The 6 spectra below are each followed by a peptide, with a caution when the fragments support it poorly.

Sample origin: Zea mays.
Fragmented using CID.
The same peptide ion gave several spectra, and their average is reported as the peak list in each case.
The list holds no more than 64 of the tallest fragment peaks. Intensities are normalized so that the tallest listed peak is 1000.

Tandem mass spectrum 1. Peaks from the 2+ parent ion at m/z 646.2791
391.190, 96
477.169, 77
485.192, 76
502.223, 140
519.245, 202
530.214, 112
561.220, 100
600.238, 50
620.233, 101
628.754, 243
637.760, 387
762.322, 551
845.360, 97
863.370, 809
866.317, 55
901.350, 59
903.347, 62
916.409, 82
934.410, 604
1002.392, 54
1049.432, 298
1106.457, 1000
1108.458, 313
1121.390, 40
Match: GQGDATDQQTDR
Conf.: 0.99
Ions assigned:
* 391.190 = y3
* 502.223 = y4-17
* 519.245 = y4
* 530.214 = b6
* 637.760 = precursor-17^2
* 762.322 = y6
* 845.360 = y7-18
* 863.370 = y7
* 901.350 = b9
* 916.409 = y8-18
* 934.410 = y8
* 1002.392 = b10
* 1049.432 = y9
* 1106.457 = y10

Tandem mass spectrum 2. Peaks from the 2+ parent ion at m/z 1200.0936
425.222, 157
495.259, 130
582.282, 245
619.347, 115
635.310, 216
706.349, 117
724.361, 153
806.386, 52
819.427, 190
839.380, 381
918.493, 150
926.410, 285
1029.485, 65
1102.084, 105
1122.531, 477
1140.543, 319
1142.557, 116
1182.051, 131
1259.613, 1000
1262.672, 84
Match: FYLASAADSTIPDEVAELMVTR
Conf.: 0.90
Ions assigned:
* 495.259 = b4
* 582.282 = b5
* 619.347 = y5
* 635.310 = b6-18
* 706.349 = b7-18
* 724.361 = b7
* 819.427 = y7
* 839.380 = b8
* 918.493 = y8
* 926.410 = b9
* 1122.531 = b11-18
* 1140.543 = b11
* 1259.613 = y11

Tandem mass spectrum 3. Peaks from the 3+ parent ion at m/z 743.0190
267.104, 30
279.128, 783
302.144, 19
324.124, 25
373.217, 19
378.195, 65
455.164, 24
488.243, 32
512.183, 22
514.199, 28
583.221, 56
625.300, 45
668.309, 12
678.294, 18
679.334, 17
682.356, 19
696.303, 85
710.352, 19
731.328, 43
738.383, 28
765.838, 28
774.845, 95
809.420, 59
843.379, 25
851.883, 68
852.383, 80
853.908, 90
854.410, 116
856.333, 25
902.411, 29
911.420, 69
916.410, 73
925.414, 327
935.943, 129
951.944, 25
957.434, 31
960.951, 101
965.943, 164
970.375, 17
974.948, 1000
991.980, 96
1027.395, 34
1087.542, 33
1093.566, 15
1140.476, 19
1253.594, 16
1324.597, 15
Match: EHGMGAIC[Carbamidomethyl]NGIALHSPGFVPY
Conf.: 0.99
Ions assigned:
* 267.104 = b2
* 279.128 = y2
* 302.144 = PGF internal
* 324.124 = b3
* 378.195 = y3
* 455.164 = b4
* 512.183 = b5
* 514.199 = b10^2
* 583.221 = b6
* 668.309 = a7
* 678.294 = b7-18
* 679.334 = y6
* 696.303 = b7
* 731.328 = b14^2
* 765.838 = b15-18^2
* 774.845 = b15^2
* 851.883 = b17^2
* 852.383 = b17^2 iso1
* 856.333 = b8
* 916.410 = b18-18^2
* 925.414 = b18^2
* 965.943 = b19-18^2
* 970.375 = b9
* 974.948 = b19^2
* 1027.395 = b10
* 1087.542 = y10
* 1140.476 = b11
* 1324.597 = b13

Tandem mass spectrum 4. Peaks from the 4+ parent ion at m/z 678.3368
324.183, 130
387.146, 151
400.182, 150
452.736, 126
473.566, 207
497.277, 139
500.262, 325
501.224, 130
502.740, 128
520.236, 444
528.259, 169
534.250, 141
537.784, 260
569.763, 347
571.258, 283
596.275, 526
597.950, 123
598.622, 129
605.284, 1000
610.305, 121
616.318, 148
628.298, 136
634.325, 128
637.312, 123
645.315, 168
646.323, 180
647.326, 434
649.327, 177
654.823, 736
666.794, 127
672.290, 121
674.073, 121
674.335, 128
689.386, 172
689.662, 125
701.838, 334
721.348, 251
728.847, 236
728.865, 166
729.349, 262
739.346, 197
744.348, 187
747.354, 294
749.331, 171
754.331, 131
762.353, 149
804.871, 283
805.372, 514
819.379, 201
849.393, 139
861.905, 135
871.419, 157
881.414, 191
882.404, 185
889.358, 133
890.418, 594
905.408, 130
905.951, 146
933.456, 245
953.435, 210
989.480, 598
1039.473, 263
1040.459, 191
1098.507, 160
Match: FKEEIN[Deamidated]GLGLDGQVAVSAC[Carbamidomethyl]SHVGGHK
Conf.: 0.99
Ions assigned:
* 400.182 = DGQV internal
* 497.277 = y5
* 500.262 = KEEI internal
* 520.236 = y10^2
* 534.250 = b4
* 569.763 = y11^2
* 596.275 = y12-18^2
* 605.284 = y12^2
* 634.325 = y6
* 646.323 = y13-17^2
* 647.326 = b5
* 654.823 = y13^2
* 674.073 = precursor-17^4
* 674.335 = precursor-17^4 iso1
* 701.838 = b13^2
* 721.348 = y7
* 744.348 = b6-18
* 747.354 = y15^2
* 762.353 = b6
* 804.871 = y16^2
* 805.372 = y16^2 iso1
* 819.379 = b7
* 871.419 = b17-17^2
* 881.414 = y8
* 882.404 = y8 iso1
* 989.480 = b9
* 1039.473 = y10
* 1040.459 = y10 iso1
* 1098.507 = b21-18^2

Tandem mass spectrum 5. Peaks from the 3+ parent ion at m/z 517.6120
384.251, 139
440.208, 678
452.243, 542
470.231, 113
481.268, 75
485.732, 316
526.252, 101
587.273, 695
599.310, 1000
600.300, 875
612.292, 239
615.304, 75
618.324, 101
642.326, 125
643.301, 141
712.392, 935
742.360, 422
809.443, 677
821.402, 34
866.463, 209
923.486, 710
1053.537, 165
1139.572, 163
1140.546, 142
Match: GALGLSEGGPLFGFTK
Conf.: 0.90
Ions assigned:
* 452.243 = y4
* 481.268 = b6-18
* 599.310 = y5
* 712.392 = y6
* 742.360 = b9
* 809.443 = y7
* 821.402 = b10-18
* 866.463 = y8
* 923.486 = y9

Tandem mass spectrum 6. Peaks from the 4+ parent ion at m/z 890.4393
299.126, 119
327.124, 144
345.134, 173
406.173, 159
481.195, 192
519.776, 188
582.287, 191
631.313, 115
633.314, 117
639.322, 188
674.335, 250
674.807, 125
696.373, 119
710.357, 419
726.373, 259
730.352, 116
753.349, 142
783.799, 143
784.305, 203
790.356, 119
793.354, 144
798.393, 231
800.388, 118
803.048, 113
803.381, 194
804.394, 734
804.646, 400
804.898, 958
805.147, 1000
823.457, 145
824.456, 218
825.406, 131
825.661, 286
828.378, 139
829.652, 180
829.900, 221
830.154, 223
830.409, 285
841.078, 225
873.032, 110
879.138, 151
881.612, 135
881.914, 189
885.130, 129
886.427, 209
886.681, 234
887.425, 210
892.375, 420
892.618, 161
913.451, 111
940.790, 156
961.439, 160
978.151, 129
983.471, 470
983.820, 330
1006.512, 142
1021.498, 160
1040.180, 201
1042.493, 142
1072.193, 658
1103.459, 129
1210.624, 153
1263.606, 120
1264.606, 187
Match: ENTPGIENAIISTHC[Carbamidomethyl]QNDLGLATANTLAGAHAGAR
Conf.: 0.60
Ions assigned:
* 327.124 = b3-18
* 345.134 = b3
* 481.195 = b5-18
* 519.776 = y11^2
* 582.287 = y6
* 639.322 = y7
* 710.357 = y8
* 726.373 = y16^2
* 730.352 = b14-18^2
* 803.048 = y24^3
* 803.381 = y24^3 iso1
* 804.394 = y32^4
* 804.646 = y32^4 iso1
* 804.898 = y32^4 iso2
* 805.147 = y32^4 iso3
* 823.457 = y9
* 829.652 = y33^4
* 829.900 = y33^4 iso1
* 830.154 = y33^4 iso2
* 830.409 = y33^4 iso3
* 1021.498 = b10-18
* 1072.193 = y32^3
* 1210.624 = y13
* 1263.606 = y14-18
* 1264.606 = y14-17